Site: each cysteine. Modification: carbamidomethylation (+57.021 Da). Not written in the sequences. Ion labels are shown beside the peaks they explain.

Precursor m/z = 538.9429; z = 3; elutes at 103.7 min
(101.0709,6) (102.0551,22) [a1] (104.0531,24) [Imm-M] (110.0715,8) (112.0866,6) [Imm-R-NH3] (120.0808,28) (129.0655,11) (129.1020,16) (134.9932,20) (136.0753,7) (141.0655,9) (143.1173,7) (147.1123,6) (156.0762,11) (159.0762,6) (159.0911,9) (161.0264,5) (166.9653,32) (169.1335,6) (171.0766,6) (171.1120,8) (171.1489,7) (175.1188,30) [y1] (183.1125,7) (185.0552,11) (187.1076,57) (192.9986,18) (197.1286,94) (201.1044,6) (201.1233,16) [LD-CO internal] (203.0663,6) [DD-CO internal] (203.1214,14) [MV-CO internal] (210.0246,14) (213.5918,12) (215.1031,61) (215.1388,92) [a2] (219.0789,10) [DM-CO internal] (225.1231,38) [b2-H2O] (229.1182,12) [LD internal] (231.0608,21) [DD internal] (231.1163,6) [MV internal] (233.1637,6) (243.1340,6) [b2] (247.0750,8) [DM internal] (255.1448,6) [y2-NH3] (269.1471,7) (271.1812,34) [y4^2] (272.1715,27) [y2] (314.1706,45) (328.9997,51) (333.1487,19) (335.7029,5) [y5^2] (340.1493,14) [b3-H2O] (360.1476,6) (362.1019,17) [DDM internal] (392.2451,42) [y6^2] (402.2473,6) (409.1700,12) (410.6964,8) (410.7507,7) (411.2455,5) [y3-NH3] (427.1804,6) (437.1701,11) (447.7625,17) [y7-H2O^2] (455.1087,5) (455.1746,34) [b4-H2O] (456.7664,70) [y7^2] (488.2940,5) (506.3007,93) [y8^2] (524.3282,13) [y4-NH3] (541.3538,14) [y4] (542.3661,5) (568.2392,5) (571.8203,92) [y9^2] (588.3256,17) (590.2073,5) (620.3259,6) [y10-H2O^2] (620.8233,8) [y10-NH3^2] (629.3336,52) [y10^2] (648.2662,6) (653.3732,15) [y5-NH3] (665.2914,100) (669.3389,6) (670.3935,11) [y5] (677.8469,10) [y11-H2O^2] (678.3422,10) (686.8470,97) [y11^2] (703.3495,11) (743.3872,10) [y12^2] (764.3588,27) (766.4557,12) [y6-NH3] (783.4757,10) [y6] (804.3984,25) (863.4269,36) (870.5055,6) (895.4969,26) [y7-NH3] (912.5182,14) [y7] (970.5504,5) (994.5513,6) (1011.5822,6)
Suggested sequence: ELDDMVELELRPR, probability 99%
Mods: none
Formula: C68H115N19O24S
Theoretical neutral mass: 1613.8083 Da
Precursor mass error: -0.9 ppm
Intensity explained: 53%
Backbone bonds with an ion: 11 of 12
Protein: Dolichyl-diphosphooligosaccharide--protein glycosyltransferase subunit 1 (DPMN_005286, A0A9D4MRV9)
Precursor neutral mass: 1613.807 Da
Order not fixed by the main ion series: L10-R11

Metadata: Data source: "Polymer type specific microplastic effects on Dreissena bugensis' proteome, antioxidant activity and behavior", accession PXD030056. The sample analysed here came from Dreissena rostriformis bugensis. Sample conditions: material: digestive gland. Enzyme: trypsin. Spectra from Q Exactive HF-X.